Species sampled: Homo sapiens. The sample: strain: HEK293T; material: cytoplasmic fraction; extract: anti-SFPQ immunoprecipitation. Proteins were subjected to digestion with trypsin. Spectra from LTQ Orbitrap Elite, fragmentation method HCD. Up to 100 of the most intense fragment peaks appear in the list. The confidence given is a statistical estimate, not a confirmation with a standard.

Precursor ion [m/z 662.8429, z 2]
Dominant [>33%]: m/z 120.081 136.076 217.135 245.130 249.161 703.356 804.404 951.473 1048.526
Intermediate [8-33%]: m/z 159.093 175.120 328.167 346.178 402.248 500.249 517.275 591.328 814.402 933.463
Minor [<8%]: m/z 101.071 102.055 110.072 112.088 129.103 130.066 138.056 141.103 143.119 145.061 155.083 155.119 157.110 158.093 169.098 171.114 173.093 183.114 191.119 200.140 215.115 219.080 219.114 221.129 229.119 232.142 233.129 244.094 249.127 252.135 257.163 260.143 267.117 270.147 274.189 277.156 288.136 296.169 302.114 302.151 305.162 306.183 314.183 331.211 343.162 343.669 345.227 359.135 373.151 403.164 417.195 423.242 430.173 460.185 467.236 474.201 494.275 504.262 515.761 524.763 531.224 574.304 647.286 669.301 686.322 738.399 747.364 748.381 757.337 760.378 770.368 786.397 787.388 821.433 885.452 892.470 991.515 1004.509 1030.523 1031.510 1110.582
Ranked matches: {"LYPFTWD(+57.02)AVR": "medium"}
Measured neutral mass: 1323.671 Da
Peak identities: 112.09 [imm R-NH3], 120.08 [imm F], 136.08 [imm Y], 143.12 [int. AV-CO], 157.11 [y1-H2O], 158.09 [y1-NH3], 159.09 [imm W], 171.11 [int. AV], 175.12 [y1], 217.14 [int. PF-CO], 221.13 [int. FT-CO], 244.09 [int. D(+57.02)A], 245.13 [int. PF], 249.13 [int. FT], 249.16 [a2], 257.16 [y2-NH3], 260.14 [int. TW-CO], 274.19 [y2], 277.16 [b2], 288.14 [int. TW], 328.17 [int. PFT-H2O], 343.16 [int. D(+57.02)AV], 343.67 [y5-NH3++], 345.23 [y3], 346.18 [int. PFT], 359.14 [int. WD(+57.02)], 430.17 [int. WD(+57.02)A], 460.19 [int. TWD(+57.02)], 467.24 [y7-H2O++], 500.25 [y4-NH3], 515.76 [y8-H2O++], 517.28 [y4], 524.76 [y8++], 531.22 [int. TWD(+57.02)A], 703.36 [y5], 786.40 [y6-H2O], 804.40 [y6], 933.46 [y7-H2O], 951.47 [y7], 1030.52 [y8-H2O], 1048.53 [y8]